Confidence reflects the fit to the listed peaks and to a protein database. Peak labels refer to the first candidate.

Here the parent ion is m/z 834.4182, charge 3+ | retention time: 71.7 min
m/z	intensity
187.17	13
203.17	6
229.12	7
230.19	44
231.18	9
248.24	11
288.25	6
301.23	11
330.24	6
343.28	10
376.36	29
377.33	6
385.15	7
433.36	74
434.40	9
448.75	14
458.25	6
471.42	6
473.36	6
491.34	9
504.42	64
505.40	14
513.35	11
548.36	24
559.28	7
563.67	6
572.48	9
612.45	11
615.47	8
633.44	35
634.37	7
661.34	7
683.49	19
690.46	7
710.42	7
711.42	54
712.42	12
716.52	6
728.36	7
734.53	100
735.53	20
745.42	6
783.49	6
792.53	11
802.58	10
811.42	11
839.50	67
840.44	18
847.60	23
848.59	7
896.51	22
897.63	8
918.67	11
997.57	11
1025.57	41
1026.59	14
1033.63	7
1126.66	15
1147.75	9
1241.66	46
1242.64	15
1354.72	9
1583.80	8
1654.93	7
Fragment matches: 376.36 (y1 +K(+229.16)) | 433.36 (y2 +G) | 504.42 (y3 +A) | 633.44 (y4 +E) | 734.53 (y5 +T) | 847.60 (y6 +I) | 918.67 (y7 +A) | 1033.63 (y8 +D) | 1147.75 (y9 +N) | 491.34 (b3 +(+229.16)-SSS) | 548.36 (b4 +G) | 711.42 (b5 +Y) | 839.50 (b6 +Q) | 896.51 (b7 +G) | 1025.57 (b8 +E) | 513.35 (b8++) | 1126.66 (b9 +T) | 1241.66 (b10 +D) | 1354.72 (b11 +L) | 1583.80 (b13 +ND) | 792.53 (b13++) | 1654.93 (b14 +A) | 615.47 (y4-H2O) | 716.52 (y5-H2O) | 473.36 (b3-H2O) | 612.45 (b10-H2O++) | 783.49 (b13-H2O++) | 683.49 (a5) | 811.42 (a6) | 377.33 (y1 13C) | 434.40 (y2 13C) | 505.40 (y3 13C) | 634.37 (y4 13C) | 712.42 (b5 13C) | 735.53 (y5 13C) | 840.44 (b6 13C) | 848.59 (y6 13C) | 897.63 (b7 13C) | 1026.59 (b8 13C) | 1242.64 (b10 13C)
Top candidate: (+229.16)-SSSGYQGETDLNDAITEAGK(+229.16) (prob. 0.99)
Mods: a TMT 6/10/11-plex tag on the N-terminus and a TMT 6/10/11-plex tag on K20 | Calculated mass: 2500.2335 Da | Precursor error: -0.3 ppm | Matched intensity: 79% | Bonds covered: 17 of 19 | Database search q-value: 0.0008 | Protein's organism: Homo sapiens | Neutral mass: 2500.233 Da | Order taken from the database: S1-S3

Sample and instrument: organism=Homo sapiens. The digest was prepared with trypsin. The spectra come from Orbitrap Fusion, and fragmentation was by HCD. Low-resolution MS/MS; allow 0.5 m/z on fragment masses.